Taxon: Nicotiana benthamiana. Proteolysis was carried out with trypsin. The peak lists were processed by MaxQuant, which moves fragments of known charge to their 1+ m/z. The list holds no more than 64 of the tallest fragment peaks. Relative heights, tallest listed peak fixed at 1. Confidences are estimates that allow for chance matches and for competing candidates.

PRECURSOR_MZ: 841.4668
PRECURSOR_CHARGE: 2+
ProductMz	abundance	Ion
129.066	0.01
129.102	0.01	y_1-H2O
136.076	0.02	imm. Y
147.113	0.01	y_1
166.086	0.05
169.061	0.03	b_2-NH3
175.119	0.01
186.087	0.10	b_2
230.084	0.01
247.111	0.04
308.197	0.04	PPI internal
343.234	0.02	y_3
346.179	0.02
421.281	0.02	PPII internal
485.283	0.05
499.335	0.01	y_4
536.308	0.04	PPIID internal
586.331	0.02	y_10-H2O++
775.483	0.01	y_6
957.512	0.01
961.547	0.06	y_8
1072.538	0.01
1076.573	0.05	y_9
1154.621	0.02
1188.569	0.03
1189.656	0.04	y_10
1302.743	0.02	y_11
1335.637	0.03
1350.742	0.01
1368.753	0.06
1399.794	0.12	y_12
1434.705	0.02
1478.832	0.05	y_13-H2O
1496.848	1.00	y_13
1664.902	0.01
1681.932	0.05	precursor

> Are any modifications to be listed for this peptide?
None.

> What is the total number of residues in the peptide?
The peptide is 15 residues long.

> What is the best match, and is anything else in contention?
GQPPIIDGELYRPVK - 99%

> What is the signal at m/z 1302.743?
m/z 1302.743 is y_11: the last 11 residues (IIDGELYRPVK), charge 1+.

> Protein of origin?
Protein BOBBER 1-like (LOC104210799, A0A1U7V755, Nicotiana sylvestris), residues 183 to 197 (not unique: other genes encoding it, 1).

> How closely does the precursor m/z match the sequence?
The m/z calculates to 841.4672, so the error is -0.5 ppm.

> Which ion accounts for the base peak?
mz=1496.848; ion=y_13; description=the last 13 residues (PPIIDGELYRPVK), charge 1+